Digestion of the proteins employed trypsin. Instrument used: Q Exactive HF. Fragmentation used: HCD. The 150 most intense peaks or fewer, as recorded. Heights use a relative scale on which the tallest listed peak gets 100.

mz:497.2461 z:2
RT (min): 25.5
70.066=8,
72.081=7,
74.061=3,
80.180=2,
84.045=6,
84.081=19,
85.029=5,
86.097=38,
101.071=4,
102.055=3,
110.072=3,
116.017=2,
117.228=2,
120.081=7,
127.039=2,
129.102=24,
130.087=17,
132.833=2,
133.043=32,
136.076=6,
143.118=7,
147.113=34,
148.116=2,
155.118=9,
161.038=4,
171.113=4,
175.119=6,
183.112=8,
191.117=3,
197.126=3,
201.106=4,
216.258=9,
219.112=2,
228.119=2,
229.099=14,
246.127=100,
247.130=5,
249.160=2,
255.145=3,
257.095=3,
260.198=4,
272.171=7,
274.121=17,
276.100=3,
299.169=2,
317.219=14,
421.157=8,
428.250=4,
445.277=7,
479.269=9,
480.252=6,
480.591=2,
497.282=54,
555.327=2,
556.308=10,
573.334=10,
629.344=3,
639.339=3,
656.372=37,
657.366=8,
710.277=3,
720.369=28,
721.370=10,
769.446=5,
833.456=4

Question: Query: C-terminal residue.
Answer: K (lysine).

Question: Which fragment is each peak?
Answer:
- 147.113: y1
- 260.198: y2
- 317.219: y3
- 445.277: y4
- 573.334: y5
- 720.369: y6
- 833.456: y7
- 274.121: b2
- 421.157: b3
- 129.102: y1-H2O
- 130.087: y1-NH3
- 428.250: y4-NH3
- 556.308: y5-NH3
- 656.372: y6-CH4SO
- 133.043: a1
- 246.127: a2
- 143.118: internal GI-CO
- 171.113: internal GI
- 276.100: internal M[+15.9949]Q
- 299.169: internal QGI
- 84.045: immonium Q-NH3
- 84.081: immonium K-NH3
- 86.097: immonium L/I
- 101.071: immonium Q
- 148.116: y1 isotope
- 247.130: a2 isotope
- 721.370: y6 isotope

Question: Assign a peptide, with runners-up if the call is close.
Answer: C[+57.0215]LM[+15.9949]QQGIK
Conf.: near certain

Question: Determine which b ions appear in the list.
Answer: b2 and b3.

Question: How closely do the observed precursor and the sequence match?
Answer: Compared with the calculated m/z (497.2464), the error amounts to -0.7 ppm.

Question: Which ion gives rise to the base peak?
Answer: The peak at m/z 246.127 is the ion a2, which here means the first 2 residues (CL), charge 1+, minus CO.